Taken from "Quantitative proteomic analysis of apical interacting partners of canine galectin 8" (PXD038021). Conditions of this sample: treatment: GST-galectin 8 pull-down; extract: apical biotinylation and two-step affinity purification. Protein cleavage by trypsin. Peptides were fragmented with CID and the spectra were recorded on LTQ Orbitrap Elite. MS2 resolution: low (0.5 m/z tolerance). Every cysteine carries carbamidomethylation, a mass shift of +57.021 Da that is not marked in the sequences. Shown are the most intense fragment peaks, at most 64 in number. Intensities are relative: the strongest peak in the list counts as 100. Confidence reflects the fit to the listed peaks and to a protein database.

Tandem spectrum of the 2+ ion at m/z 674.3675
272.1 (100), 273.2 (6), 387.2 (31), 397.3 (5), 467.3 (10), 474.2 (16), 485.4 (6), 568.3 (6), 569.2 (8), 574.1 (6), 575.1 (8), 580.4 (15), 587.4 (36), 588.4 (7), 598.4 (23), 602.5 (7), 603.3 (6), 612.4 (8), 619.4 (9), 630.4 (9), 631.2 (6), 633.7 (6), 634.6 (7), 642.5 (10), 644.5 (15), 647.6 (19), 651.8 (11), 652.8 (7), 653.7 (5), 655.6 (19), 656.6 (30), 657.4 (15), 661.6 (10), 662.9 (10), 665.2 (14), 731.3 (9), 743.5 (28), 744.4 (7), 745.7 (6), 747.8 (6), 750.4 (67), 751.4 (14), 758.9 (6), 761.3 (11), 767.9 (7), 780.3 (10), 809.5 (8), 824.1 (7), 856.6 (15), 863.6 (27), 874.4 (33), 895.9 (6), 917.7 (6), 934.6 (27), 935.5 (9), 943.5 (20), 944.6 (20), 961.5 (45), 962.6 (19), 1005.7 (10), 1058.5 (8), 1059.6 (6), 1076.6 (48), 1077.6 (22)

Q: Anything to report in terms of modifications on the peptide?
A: None.

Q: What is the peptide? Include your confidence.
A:
* LSAAAALYLSDPR 99%

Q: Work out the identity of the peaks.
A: y2 or b3 = 272.1, y6 = 750.4, y10 = 1076.6, b10 = 961.5, y5 = 587.4, b9 = 874.4, y3 = 387.2, b8-18 = 743.5, y7 = 863.6, y8 = 934.6, b7 = 598.4, y10 iso1 = 1077.6, b10-18 = 943.5, b10 iso1 = 962.6, y4 = 474.2, b7-18 = 580.4, b9-18 = 856.6, y6 iso1 = 751.4, b8 = 761.3, b6-18 = 467.3, y9 = 1005.7, y8 iso1 = 935.5, b8-18 iso1 = 744.4, y5 iso1 = 588.4, b6 = 485.4

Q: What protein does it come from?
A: Zinc transporter ZIP4 (SLC39A4, A0A8I3NBJ5), residues 144 to 156.